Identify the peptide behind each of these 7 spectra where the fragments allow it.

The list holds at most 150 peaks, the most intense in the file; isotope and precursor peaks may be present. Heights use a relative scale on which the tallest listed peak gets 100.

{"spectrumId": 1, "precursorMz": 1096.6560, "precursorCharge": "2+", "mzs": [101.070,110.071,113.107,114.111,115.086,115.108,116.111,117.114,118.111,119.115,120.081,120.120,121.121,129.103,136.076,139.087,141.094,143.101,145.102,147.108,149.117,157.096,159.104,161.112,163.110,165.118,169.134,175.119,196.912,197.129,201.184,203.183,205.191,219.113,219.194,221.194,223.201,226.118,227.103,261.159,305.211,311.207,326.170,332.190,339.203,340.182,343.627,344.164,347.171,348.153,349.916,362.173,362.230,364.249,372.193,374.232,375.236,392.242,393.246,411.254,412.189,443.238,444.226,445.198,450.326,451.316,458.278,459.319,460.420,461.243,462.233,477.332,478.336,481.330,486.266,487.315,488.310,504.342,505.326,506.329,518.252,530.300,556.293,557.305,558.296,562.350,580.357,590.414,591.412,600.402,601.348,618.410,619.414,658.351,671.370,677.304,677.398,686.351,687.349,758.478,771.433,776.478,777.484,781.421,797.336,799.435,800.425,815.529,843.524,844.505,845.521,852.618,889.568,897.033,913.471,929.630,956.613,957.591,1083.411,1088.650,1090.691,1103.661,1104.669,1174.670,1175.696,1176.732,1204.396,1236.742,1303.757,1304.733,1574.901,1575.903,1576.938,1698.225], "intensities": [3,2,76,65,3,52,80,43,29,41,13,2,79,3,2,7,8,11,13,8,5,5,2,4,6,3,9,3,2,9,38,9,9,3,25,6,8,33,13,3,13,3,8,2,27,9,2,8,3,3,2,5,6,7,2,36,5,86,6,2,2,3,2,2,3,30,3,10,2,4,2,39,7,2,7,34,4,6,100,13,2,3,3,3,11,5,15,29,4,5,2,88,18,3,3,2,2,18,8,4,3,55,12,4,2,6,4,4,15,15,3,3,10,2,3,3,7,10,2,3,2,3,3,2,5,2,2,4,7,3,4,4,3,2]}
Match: (itraq8)-SLLPQ(deam)IFAQLPVEK(itraq8)
Chance of being right: 0.95
Alternative assignments: none
Chemical formula: C89[13C]14H170N22[15N]2O27
Backbone bonds with an ion: 11 of 13
Source protein: ABC transporter domain-containing protein (PHATRDRAFT_27838, B7G0T6)
Species: Phaeodactylum tricornutum
Marked peaks:
101.070	Q immonium
113.107	reporter ion
114.111	reporter ion
115.108	reporter ion
116.111	reporter ion
117.114	reporter ion
118.111	reporter ion
119.115	reporter ion
120.120	reporter ion
121.121	reporter ion
169.134	internal-PV-CO
197.129	internal-PV
219.113	internal-FA
227.103	internal-PQ(deam)
261.159	internal-IF
305.211	cleaved tag
326.170	internal-PVE
339.203	internal-QLP
347.171	internal-FAQ
364.249	a1
392.242	b1
393.246	b1 isotope
451.316	y1
477.332	a2
478.336	a2 isotope
487.315	b2-H2O
505.326	b2
506.329	b2 isotope
562.350	y2-H2O
580.357	y2
590.414	a3
591.412	a3 isotope
600.402	b3-H2O
618.410	b3
619.414	b3 isotope
686.351	internal-PQ(deam)IFAQ
687.349	internal-PQ(deam)IFAQ isotope
776.478	y4
777.484	y4 isotope
844.505	b5
889.568	y5
957.591	b6
1088.650	y7
1175.696	b8
1303.757	b9
1574.901	y11
1575.903	y11 isotope

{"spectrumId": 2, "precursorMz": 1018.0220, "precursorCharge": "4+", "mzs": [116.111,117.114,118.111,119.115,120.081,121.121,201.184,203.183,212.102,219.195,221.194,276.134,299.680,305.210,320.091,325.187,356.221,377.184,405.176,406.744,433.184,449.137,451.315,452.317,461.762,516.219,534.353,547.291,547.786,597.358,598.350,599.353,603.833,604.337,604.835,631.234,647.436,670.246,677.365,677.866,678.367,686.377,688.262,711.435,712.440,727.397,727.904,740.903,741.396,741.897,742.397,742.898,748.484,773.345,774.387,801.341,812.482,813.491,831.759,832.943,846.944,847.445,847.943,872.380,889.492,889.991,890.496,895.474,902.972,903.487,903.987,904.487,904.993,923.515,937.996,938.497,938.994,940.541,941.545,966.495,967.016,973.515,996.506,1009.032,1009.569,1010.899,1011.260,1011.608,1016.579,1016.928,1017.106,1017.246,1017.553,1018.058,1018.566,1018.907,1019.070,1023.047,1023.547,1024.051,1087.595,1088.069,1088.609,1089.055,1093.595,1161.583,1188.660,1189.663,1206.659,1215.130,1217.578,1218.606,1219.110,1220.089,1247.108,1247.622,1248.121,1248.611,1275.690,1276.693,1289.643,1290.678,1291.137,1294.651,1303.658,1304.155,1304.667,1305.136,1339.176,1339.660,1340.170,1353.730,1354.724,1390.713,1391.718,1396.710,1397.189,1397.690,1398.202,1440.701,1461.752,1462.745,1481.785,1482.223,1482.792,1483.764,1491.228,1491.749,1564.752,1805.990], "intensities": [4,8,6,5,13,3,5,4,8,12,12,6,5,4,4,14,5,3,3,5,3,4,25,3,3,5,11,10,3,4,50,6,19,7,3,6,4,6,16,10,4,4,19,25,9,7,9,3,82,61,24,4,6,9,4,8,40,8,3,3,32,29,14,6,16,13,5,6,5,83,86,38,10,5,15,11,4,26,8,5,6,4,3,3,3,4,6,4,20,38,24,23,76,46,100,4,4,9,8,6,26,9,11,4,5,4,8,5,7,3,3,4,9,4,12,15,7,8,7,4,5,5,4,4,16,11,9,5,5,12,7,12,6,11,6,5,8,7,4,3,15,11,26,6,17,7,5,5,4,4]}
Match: (itraq8)-FRC(cam)PEVLFQPNLTGLEMDGIADSTFQTIMK(itraq8) selected as M+2
Chance of being right: 0.45
Alternative assignments: (itraq8)-FRC(cam)PEVLFQPNLTGLEMDGIADSTFQ(deam)TIMK(itraq8) selected as M+1 [0.15]
The 1 Da shift has two readings: isotope or deamidation.
Marked peaks for the first candidate:
116.111	reporter ion
117.114	reporter ion
118.111	reporter ion
119.115	reporter ion
121.121	reporter ion
305.210	cleaved tag
325.187	internal-PNL
377.184	internal-TFQ
451.315	y1
452.317	y1 isotope
547.291	b6++
603.833	b7++
604.337	b7++ isotope
604.835	b7++ 2nd isotope
677.365	b8++
677.866	b8++ isotope
678.367	b8++ 2nd isotope
741.396	b9++
741.897	b9++ isotope
742.397	b9++ 2nd isotope
742.898	b9++ 3rd isotope
846.944	b11++
847.445	b11++ isotope
847.943	b11++ 2nd isotope
903.487	b12++
903.987	b12++ isotope
904.487	b12++ 2nd isotope
904.993	b12++ 3rd isotope
973.515	b14-H2O++
1206.659	b7
1353.730	b8
1354.724	b8 isotope
1481.785	b9
1482.792	b9 isotope

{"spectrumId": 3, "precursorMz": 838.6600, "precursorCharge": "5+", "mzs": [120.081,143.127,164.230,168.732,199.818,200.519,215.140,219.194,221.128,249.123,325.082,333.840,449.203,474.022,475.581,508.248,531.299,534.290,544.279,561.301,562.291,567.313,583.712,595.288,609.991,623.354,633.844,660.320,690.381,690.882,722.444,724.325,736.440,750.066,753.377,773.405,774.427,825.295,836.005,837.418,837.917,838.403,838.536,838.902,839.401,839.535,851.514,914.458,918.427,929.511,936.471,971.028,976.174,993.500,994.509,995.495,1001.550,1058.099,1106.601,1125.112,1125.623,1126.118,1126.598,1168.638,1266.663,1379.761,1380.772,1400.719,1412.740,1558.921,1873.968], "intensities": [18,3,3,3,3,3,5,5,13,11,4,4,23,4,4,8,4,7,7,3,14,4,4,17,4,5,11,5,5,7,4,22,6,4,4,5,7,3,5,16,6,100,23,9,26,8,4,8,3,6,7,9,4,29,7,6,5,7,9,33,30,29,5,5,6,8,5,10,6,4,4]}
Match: TFAEIPNGFAAFK(itraq8)EIPAGGLVQLLFFIGVLESSVM(ox)R
Chance of being right: 0.90
Alternative assignments: none
Chemical formula: C190[13C]7H306N45[15N]O52S
Backbone bonds with an ion: 12 of 35
Marked peaks:
221.128	a2
249.123	b2
449.203	b4
508.248	y4
534.290	a5
544.279	b5-H2O
562.291	b5
595.288	y5
722.444	internal-AAFK(itraq8)
724.325	y6
936.471	y8
971.028	b15++
993.500	y9
994.509	y9 isotope
1106.601	y10
1125.112	y21++
1125.623	y21++ isotope
1126.118	y21++ 2nd isotope
1168.638	b20++
1400.719	y12

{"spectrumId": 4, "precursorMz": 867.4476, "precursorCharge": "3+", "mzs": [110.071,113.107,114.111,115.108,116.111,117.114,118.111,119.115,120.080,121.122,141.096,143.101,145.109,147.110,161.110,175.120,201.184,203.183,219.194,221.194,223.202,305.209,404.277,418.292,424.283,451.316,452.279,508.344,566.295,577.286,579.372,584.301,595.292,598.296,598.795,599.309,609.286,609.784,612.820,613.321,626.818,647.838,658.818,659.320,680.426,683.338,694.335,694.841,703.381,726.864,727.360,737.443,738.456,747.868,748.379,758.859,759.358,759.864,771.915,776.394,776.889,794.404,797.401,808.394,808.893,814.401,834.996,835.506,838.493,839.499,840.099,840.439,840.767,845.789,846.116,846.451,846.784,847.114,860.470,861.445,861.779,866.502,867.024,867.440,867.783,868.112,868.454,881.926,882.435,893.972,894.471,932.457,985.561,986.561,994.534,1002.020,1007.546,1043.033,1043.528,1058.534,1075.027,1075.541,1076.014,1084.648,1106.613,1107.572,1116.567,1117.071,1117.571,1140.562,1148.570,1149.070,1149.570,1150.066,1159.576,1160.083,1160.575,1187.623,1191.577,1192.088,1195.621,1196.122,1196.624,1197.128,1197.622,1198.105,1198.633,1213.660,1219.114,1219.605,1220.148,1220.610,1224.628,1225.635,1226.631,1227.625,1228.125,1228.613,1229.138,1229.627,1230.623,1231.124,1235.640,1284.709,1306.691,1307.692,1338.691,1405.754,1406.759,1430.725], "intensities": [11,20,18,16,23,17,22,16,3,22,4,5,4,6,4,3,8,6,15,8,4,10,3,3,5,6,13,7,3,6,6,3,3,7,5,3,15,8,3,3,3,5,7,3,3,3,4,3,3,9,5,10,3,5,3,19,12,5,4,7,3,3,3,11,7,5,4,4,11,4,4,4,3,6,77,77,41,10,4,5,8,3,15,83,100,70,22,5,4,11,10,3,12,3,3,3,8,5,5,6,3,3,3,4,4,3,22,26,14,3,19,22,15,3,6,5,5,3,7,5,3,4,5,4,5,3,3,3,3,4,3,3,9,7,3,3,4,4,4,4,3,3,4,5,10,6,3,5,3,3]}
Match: (itraq8)-FM(ox)SQPFHVAEVFTGTAGK(itraq8) with a sodium ion in place of a proton (+21.982 Da) (unlocalised)
Chance of being right: 0.90
Alternative assignments: none
Source protein: ATP synthase subunit beta (atpB, B7FS46)
Species: Phaeodactylum tricornutum
Marked peaks:
110.071	H immonium
113.107	reporter ion
114.111	reporter ion
115.108	reporter ion
116.111	reporter ion
117.114	reporter ion
118.111	reporter ion
119.115	reporter ion
121.122	reporter ion
305.209	cleaved tag
424.283	a1
451.316	y1
452.279	b1
508.344	y2
579.372	y3
598.296	b7++
598.795	b7++ isotope
599.309	b2
647.838	b8++
680.426	y4
683.338	b9++
703.381	y11++
737.443	y5
758.859	b10++
759.358	b10++ isotope
759.864	b10++ 2nd isotope
771.915	y12++
808.394	b11++
808.893	b11++ isotope
814.401	b4
838.493	y6
839.499	y6 isotope
846.116	prec-CH4SO+++
846.451	prec-CH4SO+++ isotope
846.784	prec-CH4SO+++ 2nd isotope
847.114	prec-CH4SO+++ 3rd isotope
861.445	prec-H2O+++
861.779	prec-H2O+++ isotope
881.926	b12++
882.435	b12++ isotope
893.972	y14++
894.471	y14++ isotope
932.457	b13++
985.561	y7
986.561	y7 isotope
994.534	b6-CH4SO
1058.534	b6
1084.648	y8
1235.640	y9
1306.691	y10
1307.692	y10 isotope
1405.754	y11
1406.759	y11 isotope

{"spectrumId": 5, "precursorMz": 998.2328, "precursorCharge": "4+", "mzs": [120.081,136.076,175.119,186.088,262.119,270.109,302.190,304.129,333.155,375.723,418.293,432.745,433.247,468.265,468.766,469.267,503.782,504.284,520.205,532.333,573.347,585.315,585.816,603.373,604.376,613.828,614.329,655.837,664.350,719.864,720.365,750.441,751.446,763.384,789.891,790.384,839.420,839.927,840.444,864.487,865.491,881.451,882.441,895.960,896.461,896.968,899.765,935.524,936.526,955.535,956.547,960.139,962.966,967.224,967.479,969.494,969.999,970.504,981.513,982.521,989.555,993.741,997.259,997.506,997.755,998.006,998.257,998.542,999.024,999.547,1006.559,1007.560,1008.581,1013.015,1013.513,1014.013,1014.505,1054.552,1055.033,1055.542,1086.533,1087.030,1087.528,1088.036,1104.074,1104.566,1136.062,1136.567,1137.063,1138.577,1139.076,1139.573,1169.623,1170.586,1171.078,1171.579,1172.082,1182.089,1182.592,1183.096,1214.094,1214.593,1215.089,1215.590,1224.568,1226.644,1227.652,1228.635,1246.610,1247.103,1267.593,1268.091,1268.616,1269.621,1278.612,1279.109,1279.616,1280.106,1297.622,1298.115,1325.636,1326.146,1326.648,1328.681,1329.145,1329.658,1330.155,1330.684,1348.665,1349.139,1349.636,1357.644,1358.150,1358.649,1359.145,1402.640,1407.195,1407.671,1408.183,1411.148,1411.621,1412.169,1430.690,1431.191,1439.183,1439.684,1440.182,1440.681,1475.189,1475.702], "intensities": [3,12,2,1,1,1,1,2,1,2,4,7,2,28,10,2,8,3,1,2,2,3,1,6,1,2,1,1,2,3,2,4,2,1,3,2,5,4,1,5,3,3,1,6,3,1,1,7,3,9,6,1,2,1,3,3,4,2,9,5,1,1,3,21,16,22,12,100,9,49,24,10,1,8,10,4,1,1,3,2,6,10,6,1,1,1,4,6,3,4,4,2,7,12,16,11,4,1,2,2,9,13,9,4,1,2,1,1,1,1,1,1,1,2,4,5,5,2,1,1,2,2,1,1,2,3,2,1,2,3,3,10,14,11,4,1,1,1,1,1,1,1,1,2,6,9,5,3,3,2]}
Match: not identified

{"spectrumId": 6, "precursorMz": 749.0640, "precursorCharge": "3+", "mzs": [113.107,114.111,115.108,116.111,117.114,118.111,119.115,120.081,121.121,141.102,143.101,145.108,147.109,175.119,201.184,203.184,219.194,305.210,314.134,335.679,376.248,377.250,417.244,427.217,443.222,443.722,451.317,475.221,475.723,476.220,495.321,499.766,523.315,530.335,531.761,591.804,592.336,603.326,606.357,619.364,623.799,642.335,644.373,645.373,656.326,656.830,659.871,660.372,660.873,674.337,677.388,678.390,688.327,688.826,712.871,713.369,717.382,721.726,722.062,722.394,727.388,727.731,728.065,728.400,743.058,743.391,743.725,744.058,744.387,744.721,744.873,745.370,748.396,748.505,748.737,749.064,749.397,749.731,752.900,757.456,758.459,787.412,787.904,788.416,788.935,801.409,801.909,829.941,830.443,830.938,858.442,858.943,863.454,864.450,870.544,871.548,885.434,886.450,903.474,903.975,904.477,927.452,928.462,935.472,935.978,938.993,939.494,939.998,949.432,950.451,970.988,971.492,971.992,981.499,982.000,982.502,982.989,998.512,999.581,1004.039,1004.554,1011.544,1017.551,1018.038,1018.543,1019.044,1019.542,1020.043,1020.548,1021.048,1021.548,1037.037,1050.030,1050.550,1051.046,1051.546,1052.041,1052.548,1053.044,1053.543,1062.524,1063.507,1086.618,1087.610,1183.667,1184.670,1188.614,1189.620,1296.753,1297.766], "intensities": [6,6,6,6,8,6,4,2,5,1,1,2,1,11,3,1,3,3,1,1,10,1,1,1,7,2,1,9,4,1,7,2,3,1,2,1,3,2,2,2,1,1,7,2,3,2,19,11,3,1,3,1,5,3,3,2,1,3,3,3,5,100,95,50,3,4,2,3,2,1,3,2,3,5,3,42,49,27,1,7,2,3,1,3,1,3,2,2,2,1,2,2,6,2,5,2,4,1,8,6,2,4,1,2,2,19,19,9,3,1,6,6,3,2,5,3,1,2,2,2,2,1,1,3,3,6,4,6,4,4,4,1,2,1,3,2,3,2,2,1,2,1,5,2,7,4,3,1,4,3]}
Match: (itraq8)-AFM(ox)AADLPSELINLLER and a sodium ion in place of a proton (+21.982 Da), position not fixed by the fragments
Chance of being right: 0.90
Alternative assignments: none
Source protein: Clathrin heavy chain (CHC, B7G4Y3)
Species: Phaeodactylum tricornutum
Marked peaks:
113.107	reporter ion
114.111	reporter ion
115.108	reporter ion
116.111	reporter ion
117.114	reporter ion
118.111	reporter ion
119.115	reporter ion
121.121	reporter ion
175.119	y1
305.210	cleaved tag
314.134	internal-PSE
376.248	b1
377.250	b1 isotope
417.244	y3
427.217	internal-LPSE
495.321	a2
523.315	b2
530.335	y4
592.336	y10++
606.357	b3-CH4SO
644.373	y5
645.373	y5 isotope
677.388	b4-CH4SO
678.390	b4-CH4SO isotope
717.382	y12++
727.731	prec-CH4SO+++
728.065	prec-CH4SO+++ isotope
728.400	prec-CH4SO+++ 2nd isotope
743.058	prec-H2O+++
743.391	prec-H2O+++ isotope
743.725	prec-H2O+++ 2nd isotope
744.058	prec-H2O+++ 3rd isotope
749.064	prec+++
749.397	prec+++ isotope
749.731	prec+++ 2nd isotope
752.900	y13++
757.456	y6
758.459	y6 isotope
788.416	y14++
870.544	y7
871.548	y7 isotope
885.434	b6-CH4SO
903.474	y16-CH4SO++
903.975	y16-CH4SO++ isotope
904.477	y16-CH4SO++ 2nd isotope
935.472	y16++
935.978	y16++ isotope
949.432	b6
999.581	y8
1062.524	b7
1086.618	y9
1183.667	y10
1184.670	y10 isotope
1296.753	y11
1297.766	y11 isotope

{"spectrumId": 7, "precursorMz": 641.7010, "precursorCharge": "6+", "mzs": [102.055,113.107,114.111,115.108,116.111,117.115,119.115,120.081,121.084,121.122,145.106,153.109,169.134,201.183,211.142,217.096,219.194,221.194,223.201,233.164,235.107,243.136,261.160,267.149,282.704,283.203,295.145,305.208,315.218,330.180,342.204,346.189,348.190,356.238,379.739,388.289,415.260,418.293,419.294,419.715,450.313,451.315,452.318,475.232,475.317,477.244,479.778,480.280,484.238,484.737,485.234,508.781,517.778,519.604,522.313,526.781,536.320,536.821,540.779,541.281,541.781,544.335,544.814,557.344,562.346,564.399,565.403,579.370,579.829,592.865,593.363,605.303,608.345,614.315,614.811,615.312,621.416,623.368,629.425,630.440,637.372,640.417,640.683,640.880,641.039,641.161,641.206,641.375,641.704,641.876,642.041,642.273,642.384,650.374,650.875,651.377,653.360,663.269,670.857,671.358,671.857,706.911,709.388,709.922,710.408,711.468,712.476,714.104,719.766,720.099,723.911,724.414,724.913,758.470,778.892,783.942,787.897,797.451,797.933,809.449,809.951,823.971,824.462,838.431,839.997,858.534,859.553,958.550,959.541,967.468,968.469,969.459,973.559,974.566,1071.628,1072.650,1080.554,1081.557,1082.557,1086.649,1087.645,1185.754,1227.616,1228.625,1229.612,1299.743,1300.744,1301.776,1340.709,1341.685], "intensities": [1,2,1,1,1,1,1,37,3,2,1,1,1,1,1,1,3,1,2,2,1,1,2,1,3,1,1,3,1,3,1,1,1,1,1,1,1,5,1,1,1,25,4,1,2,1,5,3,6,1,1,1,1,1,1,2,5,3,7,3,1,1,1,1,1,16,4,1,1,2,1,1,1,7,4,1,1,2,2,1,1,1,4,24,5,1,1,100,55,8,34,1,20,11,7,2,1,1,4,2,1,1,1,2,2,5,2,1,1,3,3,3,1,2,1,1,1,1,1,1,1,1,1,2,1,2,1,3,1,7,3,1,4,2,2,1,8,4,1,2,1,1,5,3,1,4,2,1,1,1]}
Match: (itraq8)-IGSM(ox)EEIFLFSLPVK(itraq8)EAEIIDFFLK(itraq8) selected as M+1
Chance of being right: 0.99
Alternative assignments: none
Chemical formula: C161[13C]21H287N36[15N]3O48S
Backbone bonds with an ion: 16 of 24
Source protein: Small ribosomal subunit protein uS5 (PTTT1_LOCUS50395, A0A8J9TYP1)
Species: Phaeodactylum tricornutum
Marked peaks:
102.055	E immonium
113.107	reporter ion
114.111	reporter ion
115.108	reporter ion
116.111	reporter ion
117.115	reporter ion
119.115	reporter ion
121.122	reporter ion
211.142	internal-LP
217.096	internal-FS-H2O
233.164	internal-IF-CO
235.107	internal-FS
261.160	internal-IF
267.149	internal-FF-CO
282.704	y2++
283.203	y2++ isotope
295.145	internal-FF
330.180	internal-LFS-H2O
342.204	internal-IID
348.190	internal-LFS
356.238	y3++
418.293	b1
419.294	b1 isotope
451.315	y1
452.318	y1 isotope
475.317	b2
544.335	b3-H2O
562.346	b3
564.399	y2
565.403	y2 isotope
629.425	internal-PVK(itraq8)
709.388	b4
711.468	y3
712.476	y3 isotope
719.766	y13+++
720.099	y13+++ isotope
758.470	internal-PVK(itraq8)E
838.431	b5
858.534	y4
958.550	internal-PVK(itraq8)EAE
967.468	b6
968.469	b6 isotope
973.559	y5
974.566	y5 isotope
1080.554	b7
1081.557	b7 isotope
1082.557	b7 2nd isotope
1086.649	y6
1087.645	y6 isotope
1227.616	b8
1228.625	b8 isotope
1340.709	b9

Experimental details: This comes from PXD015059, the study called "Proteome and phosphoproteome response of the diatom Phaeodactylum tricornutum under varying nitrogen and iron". The sample derives from Phaeodactylum tricornutum. Proteins were subjected to digestion with trypsin. These spectra were measured on LTQ Orbitrap Velos.